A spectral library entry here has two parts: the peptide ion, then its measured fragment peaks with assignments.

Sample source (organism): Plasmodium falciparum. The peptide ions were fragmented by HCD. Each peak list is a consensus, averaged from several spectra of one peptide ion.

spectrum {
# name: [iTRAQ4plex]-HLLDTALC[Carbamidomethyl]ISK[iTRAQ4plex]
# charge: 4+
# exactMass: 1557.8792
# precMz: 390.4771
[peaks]
[110.07,39] H immonium
[129.10,22]
[131.12,26]
[133.04,447] C(cam) immonium
[135.04,20]
[136.08,56]
[145.11,142] cleaved tag
[149.02,100]
[157.13,18]
[161.04,16]
[173.09,18] internal-TA
[179.07,47]
[181.07,29]
[182.07,32]
[183.11,25]
[199.07,44] internal-DT-18
[204.14,17]
[217.08,18] internal-DT
[228.18,30]
[229.10,18]
[230.20,16]
[240.68,55]
[246.13,66]
[246.19,41]
[254.17,18] a1
[254.67,29] b3^2
[258.20,26]
[259.15,18]
[270.11,21]
[282.17,173] b1
[289.21,21]
[291.22,567] y1
[301.20,28]
[312.19,129] b4^2
[339.71,25]
[340.70,16]
[348.24,19]
[348.71,14]
[352.70,15]
[353.71,237] b5-18^2
[360.24,46] y2-18
[362.71,106] b5^2
[367.26,17] a2
[371.28,23]
[372.24,16]
[376.25,47]
[378.25,999] y2
[388.23,19]
[395.26,243] b2
[398.23,18] b6^2
[404.30,24]
[473.32,17] y3-18
[480.34,23] a3
[491.33,153] y3
[508.34,121] b3
[623.37,240] b4
[651.37,22] y4
[680.38,31]
[704.40,16]
[706.41,270] b5-18
[724.42,65] b5
[751.43,25]
[777.44,96] b6-18
[795.45,91] b6
}
Confidence: 99%

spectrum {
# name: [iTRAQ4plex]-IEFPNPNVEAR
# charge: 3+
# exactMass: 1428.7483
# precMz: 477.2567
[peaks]
[102.06,36] E immonium
[110.07,133]
[129.10,60]
[136.08,211]
[143.12,39]
[145.11,195] cleaved tag
[158.09,87] y1-17
[159.09,50]
[167.08,69]
[172.07,111]
[175.12,334] y1
[184.11,38]
[185.17,40]
[186.12,80]
[195.08,42]
[201.12,57]
[212.10,190]
[214.12,52]
[226.12,47]
[230.20,72] a1
[246.16,179] y2
[258.20,165] b1
[259.14,95]
[271.14,137]
[276.17,113]
[285.16,78]
[291.22,211]
[315.22,86]
[319.25,136]
[325.19,48]
[343.19,37] y6^2
[356.23,44]
[358.21,46]
[368.73,86]
[375.20,105] y3
[375.24,246]
[387.24,252] b2
[404.30,39]
[418.32,75]
[430.25,46]
[435.27,59]
[450.29,62]
[473.29,48]
[474.27,172] y4
[474.31,81]
[484.26,37]
[501.28,588]
[506.31,84] a3
[532.36,59]
[534.31,250] b3
[544.33,184]
[571.32,41]
[572.32,999]
[588.31,75] y5
[588.35,105]
[628.35,80]
[629.42,60]
[643.40,41]
[645.37,524]
[671.39,221]
[685.37,137] y6
[702.39,73]
[741.43,52]
[758.46,318]
}
Confidence: 99%

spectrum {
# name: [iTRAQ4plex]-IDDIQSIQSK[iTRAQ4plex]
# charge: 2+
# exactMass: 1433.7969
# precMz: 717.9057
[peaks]
[110.07,55]
[127.09,30]
[129.10,31]
[136.07,82]
[141.07,38]
[145.11,156] cleaved tag
[158.06,43]
[175.12,30]
[184.07,37]
[212.10,32]
[230.20,37] a1
[291.21,398] y1
[327.13,52]
[331.74,44]
[370.26,65]
[373.22,113] b2
[378.25,420] y2
[388.27,51]
[390.28,48]
[398.25,39]
[402.25,103]
[405.26,40]
[438.24,32]
[459.27,44]
[460.25,36] a3
[462.28,36]
[487.26,71]
[488.25,999] b3
[488.29,82] y3-18
[489.24,119]
[489.28,192] y3-17
[493.29,41]
[497.32,47]
[503.25,32]
[506.31,181] y3
[515.30,63]
[548.30,38]
[566.34,47]
[575.27,30]
[586.33,70]
[601.33,235] b4
[619.39,137] y4
[623.33,66]
[628.38,50]
[632.41,66]
[662.48,62]
[673.42,35]
[674.41,53]
[680.84,49]
[689.32,42]
[695.42,58]
[700.39,33]
[701.40,96] a5
[706.42,300] y5
[708.90,63] p-18^2
[712.84,30]
[729.39,97] b5
[798.41,41] b6-18
[816.43,32]
[817.45,65] y6-17
[834.48,182] y6
[911.49,31] b7-18
[947.57,145] y7
[1062.59,30] y8
}
Confidence: 99%

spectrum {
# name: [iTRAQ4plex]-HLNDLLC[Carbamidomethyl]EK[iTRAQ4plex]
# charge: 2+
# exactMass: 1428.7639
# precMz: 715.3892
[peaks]
[101.07,82]
[104.11,66]
[110.07,511] H immonium
[127.09,77]
[129.10,75]
[133.04,67] C(cam) immonium
[136.08,93]
[145.11,689] cleaved tag
[166.06,68]
[175.12,139]
[179.07,250]
[181.07,178]
[185.09,74]
[213.09,365]
[223.16,87]
[228.18,102]
[230.08,184] internal-ND
[232.14,145]
[251.15,141]
[254.17,80] a1
[267.11,62]
[273.17,106]
[278.14,71]
[282.17,281] b1
[289.16,192]
[291.22,999] y1
[300.12,91]
[343.16,229] internal-LND
[345.23,105]
[362.25,71]
[372.24,63]
[395.25,99] b2
[402.25,101] y2-18
[418.21,106]
[420.26,225] y2
[456.25,65] internal-LNDL
[460.26,421]
[480.22,70]
[509.30,70] b3
[535.27,95]
[555.27,191]
[580.29,542] y3
[589.30,227]
[593.31,76]
[606.33,127]
[624.33,338] b4
[654.34,99]
[654.84,102]
[655.34,106]
[693.38,283] y4
[706.39,97] p-18^2
[717.36,213]
[737.42,114] b5
[786.38,73]
[804.39,143]
[806.46,313] y5
[814.37,133]
[921.49,113] y6
[942.43,104]
[1013.47,135]
[1016.47,131]
[1035.53,260] y7
[1148.62,231] y8
[1285.68,434]
}
Confidence: 99%

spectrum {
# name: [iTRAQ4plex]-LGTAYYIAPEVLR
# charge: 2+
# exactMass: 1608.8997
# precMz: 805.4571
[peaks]
[110.07,294]
[127.09,72]
[129.10,151]
[130.06,115]
[136.08,536] Y immonium
[141.10,70] internal-AP-28
[145.11,867] cleaved tag
[158.09,154] y1-17
[169.10,85] internal-AP
[175.12,784] y1
[183.11,74]
[185.16,101] internal-VL-28
[199.11,153] internal-PE-28
[207.11,72] internal-AY-28
[212.10,110]
[213.16,85] internal-VL
[227.10,434] internal-PE
[228.18,94]
[229.12,66] internal-EV
[230.20,288] a1
[235.11,76] internal-AY
[258.19,300] b1
[288.20,116] y2
[291.21,634]
[298.14,184] internal-APE
[299.14,97] internal-YY-28
[301.20,69]
[315.22,116] b2
[326.17,348] internal-PEV
[327.13,125] internal-YY
[362.25,67]
[372.24,345]
[387.27,449] y3
[388.27,424] a3
[398.25,999] b3-18
[404.30,119]
[415.28,149]
[416.26,331] b3
[439.26,111] internal-PEVL
[441.29,77]
[443.27,419]
[459.30,164] a4
[469.29,512] b4-18
[487.30,847] b4
[553.33,124]
[578.33,80]
[596.34,371] y5-17
[613.37,787] y5
[622.37,485] a5
[650.36,891] b5
[667.38,171] y6-17
[677.37,595]
[684.40,806] y6
[785.43,181] a6
[796.95,98] p-17^2
[797.49,593] y7
[813.43,493] b6
[926.51,179] b7
[960.55,668] y8
[997.55,128] b8
[1123.62,398] y9
[1194.65,223] y10
[1352.72,351] y12
[1353.73,457] y12 iso1
}
Confidence: 99%

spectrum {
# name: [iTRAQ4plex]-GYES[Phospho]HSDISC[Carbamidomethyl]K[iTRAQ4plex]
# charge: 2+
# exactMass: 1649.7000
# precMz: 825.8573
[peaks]
[110.07,52] H immonium
[145.11,119] cleaved tag
[174.13,49] a1
[202.13,97] b1
[228.18,78]
[289.16,80]
[291.21,200] y1
[337.20,49] a2
[360.23,69]
[365.19,83] b2
[388.23,105]
[445.66,999]
[445.86,484]
[451.24,92] y2
[466.24,58] a3
[475.26,43]
[494.23,159] b3
[538.27,193] y3
[563.26,56] b4-98
[625.82,96]
[651.36,154] y4
[672.31,47]
[672.96,61]
[686.10,73]
[689.10,61]
[689.44,195]
[689.77,104]
[694.78,53]
[695.11,116]
[695.44,536]
[695.77,281]
[700.32,44] b5-98
[701.11,62]
[701.44,298]
[701.78,166]
[702.90,40]
[707.45,87]
[722.09,113]
[722.44,58]
[728.09,96]
[728.44,108]
[731.49,54]
[766.39,56] y5
[767.38,81]
[767.86,192]
[776.38,332]
[776.87,916] p-98^2
[785.40,45]
[785.87,122]
[805.53,41]
[840.04,44]
[849.06,41]
[853.42,119] y6
[902.38,138] b7-98
[970.60,58]
[971.12,58]
[976.10,51]
[984.61,77]
[985.10,57]
[990.48,41] y7
[994.11,39]
[1059.49,111] y8-98
[1407.67,40]
[1408.63,137]
}
Confidence: 98%